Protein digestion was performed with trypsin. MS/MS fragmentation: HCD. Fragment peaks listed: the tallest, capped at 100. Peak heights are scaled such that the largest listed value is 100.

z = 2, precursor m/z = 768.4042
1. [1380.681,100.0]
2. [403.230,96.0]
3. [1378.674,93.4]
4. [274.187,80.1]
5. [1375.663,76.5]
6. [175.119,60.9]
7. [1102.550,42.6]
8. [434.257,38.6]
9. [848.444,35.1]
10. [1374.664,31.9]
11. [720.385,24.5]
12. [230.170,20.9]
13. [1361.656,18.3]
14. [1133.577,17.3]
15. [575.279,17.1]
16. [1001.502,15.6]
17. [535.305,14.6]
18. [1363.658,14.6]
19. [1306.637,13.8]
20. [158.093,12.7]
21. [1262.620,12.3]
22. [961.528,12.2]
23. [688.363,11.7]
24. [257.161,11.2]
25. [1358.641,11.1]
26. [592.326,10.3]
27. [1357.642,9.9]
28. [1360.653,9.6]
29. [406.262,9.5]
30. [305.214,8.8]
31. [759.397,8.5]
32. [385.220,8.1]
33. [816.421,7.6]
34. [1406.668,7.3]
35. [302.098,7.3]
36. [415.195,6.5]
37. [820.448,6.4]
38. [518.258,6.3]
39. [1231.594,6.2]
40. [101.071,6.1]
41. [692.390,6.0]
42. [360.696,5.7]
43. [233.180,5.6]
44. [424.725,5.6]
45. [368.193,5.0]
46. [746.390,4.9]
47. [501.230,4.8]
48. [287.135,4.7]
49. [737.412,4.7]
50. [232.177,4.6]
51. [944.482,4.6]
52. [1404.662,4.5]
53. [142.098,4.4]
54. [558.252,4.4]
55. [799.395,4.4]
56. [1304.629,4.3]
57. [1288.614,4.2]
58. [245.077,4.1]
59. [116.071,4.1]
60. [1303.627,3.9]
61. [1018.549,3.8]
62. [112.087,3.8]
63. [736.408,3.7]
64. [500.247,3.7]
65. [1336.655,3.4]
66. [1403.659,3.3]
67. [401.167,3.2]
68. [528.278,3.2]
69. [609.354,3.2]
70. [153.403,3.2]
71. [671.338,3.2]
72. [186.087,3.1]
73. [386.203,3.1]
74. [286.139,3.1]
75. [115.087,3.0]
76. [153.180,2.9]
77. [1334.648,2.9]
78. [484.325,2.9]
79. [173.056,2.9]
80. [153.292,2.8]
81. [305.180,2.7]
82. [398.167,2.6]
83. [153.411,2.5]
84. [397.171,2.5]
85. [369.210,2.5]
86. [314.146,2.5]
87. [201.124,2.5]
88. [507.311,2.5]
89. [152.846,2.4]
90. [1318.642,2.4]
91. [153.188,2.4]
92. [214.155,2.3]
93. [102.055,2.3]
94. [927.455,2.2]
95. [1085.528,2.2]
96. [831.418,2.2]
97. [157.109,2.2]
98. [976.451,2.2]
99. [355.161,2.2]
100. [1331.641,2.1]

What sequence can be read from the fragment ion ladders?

The neutral mass of the precursor (m/z 768.4042, 2+) is 1534.794 Da.

y series, read from the C-terminus, beginning at water plus a proton (19.018):
y1 175.119: +156.101 = R
y2 274.187: +99.068 = V
y3 403.230: +129.043 = E
y4 518.258: +115.028 = D
y5 575.279: +57.021 = G
y6 688.363: +113.084 = L/I
y7 816.421: +128.058 = Q
y8 944.482: +128.061 = Q
y9 1001.502: +57.020 = G
y10 1102.550: +101.048 = T
MH+ exceeds the last y ion by 433.25, corresponding to E with the terminal +304.21

Starting from a proton (1.007), the b series reads from the N-terminus:
b1 434.257: +433.250 = E with the terminal +304.21
b2 535.305: +101.048 = T
b3 592.326: +57.021 = G
b4 720.385: +128.059 = Q
b5 848.444: +128.059 = Q
b6 961.528: +113.084 = L/I
b7 1018.549: +57.021 = G
b8 1133.577: +115.028 = D
b9 1262.620: +129.043 = E
Remainder from the last b ion to MH+ minus water: 255.17 = tentatively R + V, order unknown

Answer: the peptide is (tmtpro)-ETGQQIGDEVR, with calculated mass 1534.791 Da. The mass differences alone cannot distinguish L from I.

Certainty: 0.99
Fragment matches:
- 403.230: y3
- 274.187: y2
- 175.119: y1
- 1102.550: y10
- 434.257: b1
- 848.444: b5
- 720.385: b4
- 1133.577: b8
- 575.279: y5
- 1001.502: y9
- 535.305: b2
- 158.093: y1-NH3
- 1262.620: b9
- 961.528: b6
- 688.363: y6
- 257.161: y2-NH3
- 592.326: b3
- 406.262: a1
- 305.214: whole tag
- 759.397: p-H2O 2+
- 385.220: y3-H2O
- 816.421: y7
- 302.098: int. GDE
- 415.195: int. TGQQ
- 820.448: a5
- 518.258: y4
- 101.071: immonium Q
- 692.390: a4
- 501.230: y4-NH3
- 287.135: int. TGQ
- 944.482: y8
- 558.252: y5-NH3
- 799.395: y7-NH3
- 245.077: int. DE
- 1018.549: b7
- 112.087: immonium R-NH3
- 500.247: y4-H2O
- 401.167: int. GDEV
- 671.338: y6-NH3
- 186.087: int. GQ
- 386.203: y3-NH3
- 286.139: int. IGD
- 173.056: int. GD
- 314.146: int. GQQ
- 507.311: a2
- 102.055: immonium E
- 927.455: y8-NH3
- 1085.528: y10-NH3
- 831.418: b5-NH3
- 157.109: y1-H2O